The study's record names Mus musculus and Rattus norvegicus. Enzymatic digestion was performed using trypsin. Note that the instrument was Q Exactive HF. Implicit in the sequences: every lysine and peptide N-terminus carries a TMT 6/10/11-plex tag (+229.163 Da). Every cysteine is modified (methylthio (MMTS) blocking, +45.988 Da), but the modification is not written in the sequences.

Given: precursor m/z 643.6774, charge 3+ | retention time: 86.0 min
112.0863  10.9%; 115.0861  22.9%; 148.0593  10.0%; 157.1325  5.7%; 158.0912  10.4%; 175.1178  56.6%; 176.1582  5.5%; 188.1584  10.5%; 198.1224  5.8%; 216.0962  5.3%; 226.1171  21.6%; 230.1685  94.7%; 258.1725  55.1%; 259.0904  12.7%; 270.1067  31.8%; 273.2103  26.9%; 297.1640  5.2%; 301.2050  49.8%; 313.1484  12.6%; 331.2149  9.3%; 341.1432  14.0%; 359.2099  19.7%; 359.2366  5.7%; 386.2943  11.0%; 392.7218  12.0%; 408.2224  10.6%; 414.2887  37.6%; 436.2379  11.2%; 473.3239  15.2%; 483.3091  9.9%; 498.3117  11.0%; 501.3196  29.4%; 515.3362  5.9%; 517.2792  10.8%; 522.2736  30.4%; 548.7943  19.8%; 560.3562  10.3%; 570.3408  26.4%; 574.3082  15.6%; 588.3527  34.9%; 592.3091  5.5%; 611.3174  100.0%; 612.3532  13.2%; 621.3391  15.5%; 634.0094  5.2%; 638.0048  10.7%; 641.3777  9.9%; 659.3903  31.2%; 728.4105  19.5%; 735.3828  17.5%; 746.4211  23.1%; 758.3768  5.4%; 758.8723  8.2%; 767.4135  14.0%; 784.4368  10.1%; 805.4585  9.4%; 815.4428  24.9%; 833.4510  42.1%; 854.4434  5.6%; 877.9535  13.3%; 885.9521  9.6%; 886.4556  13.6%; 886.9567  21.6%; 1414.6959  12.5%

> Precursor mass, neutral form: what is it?
Taking the proton mass 1.00728 off the m/z and then multiplying by 3 gives 1928.010 Da.

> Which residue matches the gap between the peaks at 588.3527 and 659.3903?
They sit 71.0376 apart, and that matches alanine (A) (residue mass 71.0371).

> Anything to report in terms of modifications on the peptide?
Modifications to report: none.

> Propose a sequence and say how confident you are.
{"AISSASSPQSPGDALRR": "99%"}

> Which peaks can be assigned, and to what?
230.1685	cleaved tag
175.1178	y1
258.1725	y4++
301.2050	b1
833.4510	b7
414.2887	b2
588.3527	b4
270.1067	int. PGD
659.3903	b5
501.3196	b3
273.2103	a1
570.3408	b4-H2O
815.4428	b7-H2O
746.4211	b6
226.1171	int. PQ
548.7943	y10++
728.4105	b6-H2O
473.3239	a3
767.4135	y7-NH3
341.1432	int. PGDA
877.9535	b16++
612.3532	y5-H2O
313.1484	int. SPQ
1414.6959	b13
392.7218	y7++
436.2379	y8++
498.3117	y4-NH3
386.2943	a2
112.0863	immonium R-NH3
638.0048	parent-NH3+++
158.0912	y1-NH3
560.3562	a4
784.4368	y7
641.3777	b5-H2O
483.3091	b3-H2O
805.4585	a7
331.2149	y2
758.8723	y15++ M+1
515.3362	y4
198.1224	int. PQ-CO
854.4434	y8-NH3
592.3091	y11++
758.3768	y15++
216.0962	int. QS

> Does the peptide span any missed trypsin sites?
1: after R16.

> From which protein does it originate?
Zinc finger RNA-binding protein (Zfr, O88532, Mus musculus), residues 954 to 970 (shared; other genes: 1).

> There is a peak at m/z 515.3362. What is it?
Assignment for m/z 515.3362: y4, i.e. the last 4 residues (ALRR), charge 1+.

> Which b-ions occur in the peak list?
b1, b2, b3, b4, b5, b6, b7, b13 and b16.